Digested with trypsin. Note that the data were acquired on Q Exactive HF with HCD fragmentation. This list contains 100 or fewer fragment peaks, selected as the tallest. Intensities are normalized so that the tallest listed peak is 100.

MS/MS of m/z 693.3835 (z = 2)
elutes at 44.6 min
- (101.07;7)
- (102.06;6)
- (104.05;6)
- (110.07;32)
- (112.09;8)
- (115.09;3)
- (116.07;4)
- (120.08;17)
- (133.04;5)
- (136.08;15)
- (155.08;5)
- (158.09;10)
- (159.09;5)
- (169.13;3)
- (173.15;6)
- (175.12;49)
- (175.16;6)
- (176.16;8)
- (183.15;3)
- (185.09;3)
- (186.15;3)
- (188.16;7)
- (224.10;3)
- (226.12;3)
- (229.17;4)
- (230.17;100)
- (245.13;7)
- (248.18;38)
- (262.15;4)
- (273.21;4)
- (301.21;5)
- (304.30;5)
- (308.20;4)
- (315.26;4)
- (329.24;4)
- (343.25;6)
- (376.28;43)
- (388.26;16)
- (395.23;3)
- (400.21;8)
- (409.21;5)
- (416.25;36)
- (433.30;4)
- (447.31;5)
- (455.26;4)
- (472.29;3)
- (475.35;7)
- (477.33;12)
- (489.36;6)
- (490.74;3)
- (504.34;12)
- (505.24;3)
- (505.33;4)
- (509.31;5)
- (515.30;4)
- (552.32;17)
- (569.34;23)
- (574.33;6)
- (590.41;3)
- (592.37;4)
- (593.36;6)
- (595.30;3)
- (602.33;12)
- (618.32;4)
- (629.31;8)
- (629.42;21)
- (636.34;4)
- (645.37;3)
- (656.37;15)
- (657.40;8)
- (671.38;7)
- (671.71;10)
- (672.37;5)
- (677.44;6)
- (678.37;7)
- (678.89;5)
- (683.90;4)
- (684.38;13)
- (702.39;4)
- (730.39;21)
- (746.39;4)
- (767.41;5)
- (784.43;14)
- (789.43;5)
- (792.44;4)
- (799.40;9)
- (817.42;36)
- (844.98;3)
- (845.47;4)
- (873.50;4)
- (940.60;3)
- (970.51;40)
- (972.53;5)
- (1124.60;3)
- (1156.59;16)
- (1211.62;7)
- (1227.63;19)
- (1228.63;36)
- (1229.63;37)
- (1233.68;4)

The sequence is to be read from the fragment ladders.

With m/z 693.3835 and charge 2+, the precursor has a neutral mass of 1384.752 Da.

y ladder from the C-terminus, baseline water + proton = 19.018:
y1 175.12: +156.10 = R
y2 262.15: +87.03 = S
y4 472.29: +210.14 = a mass that would fit L/I + P
y5 569.34: +97.05 = P
y6 656.37: +87.03 = S
y7 784.43: +128.06 = Q
y8 970.51: +186.08 = W
Remaining mass between the last y ion and MH+: 415.25 = W with the terminal +229.16

b series, N-terminal residue first, counted from a proton (1.007):
b1 416.25: +415.24 = W with the terminal +229.16
b2 602.33: +186.08 = W
b3 730.39: +128.06 = Q
b4 817.42: +87.03 = S
b ion 1124.60: +307.18 = a gap, not read here
From the last b ion to the whole peptide (MH+, less water): 243.15 = a mass that would fit R + S

Reading, N- to C-terminus: [TMT6plex]-WWQSP[gap 210.14]SR (unresolved stretches are given as masses).

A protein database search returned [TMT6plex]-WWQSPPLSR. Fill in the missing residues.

- PL: calculated 210.137, observed 210.14
Its calculated mass is 1384.745 Da, and the precursor gives 1384.752.

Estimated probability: 0.99
Peak labels: imm Q (101.07); imm R-NH3 (112.09); y1-NH3 (158.09); imm W (159.09); y1 (175.12); tag ion (230.17); y2-NH3 (245.13); y2 (262.15); PPL internal (308.20); a1 (388.26); SPPL internal (395.23); b1 (416.25); y4-NH3 (455.26); y4 (472.29); y5-NH3 (552.32); y5 (569.34); a2 (574.33); b2 (602.33); y6 (656.37); p-H2O^2 (684.38); a3 (702.39); b3 (730.39); y7-NH3 (767.41); y7 (784.43); a4 (789.43); b4-H2O (799.40); b4 (817.42); y8 (970.51); b7 (1124.60)